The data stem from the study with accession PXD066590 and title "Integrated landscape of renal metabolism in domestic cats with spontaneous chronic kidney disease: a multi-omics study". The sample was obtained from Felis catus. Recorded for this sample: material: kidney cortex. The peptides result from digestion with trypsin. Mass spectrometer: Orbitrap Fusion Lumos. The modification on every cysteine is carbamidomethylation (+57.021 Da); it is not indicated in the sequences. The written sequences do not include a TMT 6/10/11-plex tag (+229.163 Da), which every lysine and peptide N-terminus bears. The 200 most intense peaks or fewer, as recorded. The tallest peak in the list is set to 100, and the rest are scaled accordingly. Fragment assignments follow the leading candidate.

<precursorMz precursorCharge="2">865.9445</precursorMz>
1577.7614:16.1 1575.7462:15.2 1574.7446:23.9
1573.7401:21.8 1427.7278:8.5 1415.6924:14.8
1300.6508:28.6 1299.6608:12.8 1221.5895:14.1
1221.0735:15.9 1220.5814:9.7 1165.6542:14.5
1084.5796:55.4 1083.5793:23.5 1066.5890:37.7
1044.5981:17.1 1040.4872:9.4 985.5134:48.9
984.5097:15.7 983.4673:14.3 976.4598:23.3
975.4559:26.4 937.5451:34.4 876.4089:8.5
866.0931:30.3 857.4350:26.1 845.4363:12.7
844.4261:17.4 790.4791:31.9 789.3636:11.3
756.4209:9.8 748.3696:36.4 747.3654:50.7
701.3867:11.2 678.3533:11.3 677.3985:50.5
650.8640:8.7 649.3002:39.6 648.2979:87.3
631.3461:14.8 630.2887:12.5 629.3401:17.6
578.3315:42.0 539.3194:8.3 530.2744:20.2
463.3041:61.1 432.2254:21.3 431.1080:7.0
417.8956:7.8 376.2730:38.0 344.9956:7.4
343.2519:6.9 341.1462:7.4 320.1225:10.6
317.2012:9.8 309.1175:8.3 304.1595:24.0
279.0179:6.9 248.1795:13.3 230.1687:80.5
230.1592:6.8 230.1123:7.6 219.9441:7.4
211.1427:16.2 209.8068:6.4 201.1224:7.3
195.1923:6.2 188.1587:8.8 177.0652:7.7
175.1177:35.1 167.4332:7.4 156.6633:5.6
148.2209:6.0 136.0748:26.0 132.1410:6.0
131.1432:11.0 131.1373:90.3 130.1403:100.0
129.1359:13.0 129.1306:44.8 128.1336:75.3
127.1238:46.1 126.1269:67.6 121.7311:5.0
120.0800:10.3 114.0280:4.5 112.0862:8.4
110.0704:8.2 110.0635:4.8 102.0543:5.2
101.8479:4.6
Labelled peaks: 102.05 Imm-E | 112.09 Imm-R-NH3 | 126.13 reporter | 127.12 reporter | 128.13 reporter | 129.13 reporter | 129.14 reporter | 130.14 reporter | 131.14 reporter | 131.14 reporter | 132.14 reporter isotope | 175.12 y1 | 230.17 tag ion | 304.16 y2 | 317.20 b1 | 432.23 b2 | 630.29 b4-H2O | 648.30 b4 | 649.30 b4 isotope | 747.37 b5 | 748.37 b5 isotope | 756.42 y6 | 844.43 b6 | 845.44 b6 isotope | 857.44 precursor-NH3++ | 975.46 b7 | 976.46 b7 isotope | 984.51 y8 | 1083.58 y9 | 1299.66 y11 | 1427.73 b11
Candidate peptides:
1. SDTDVPMPLIEER	very strong
Modifications: only the fixed ones | Elemental formula: C71[13C]4H124N17[15N]O26S | Calculated monoisotopic mass: 1729.8759 Da | Error: -0.9 ppm | Explained intensity: 51% | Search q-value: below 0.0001 | Source protein: Queuosine 5'-phosphate N-glycosylase/hydrolase (C9orf64, A0ABI7WK26) | Position in protein: 136-148 | Residues whose order the peaks leave open: T3-D4, P8-E11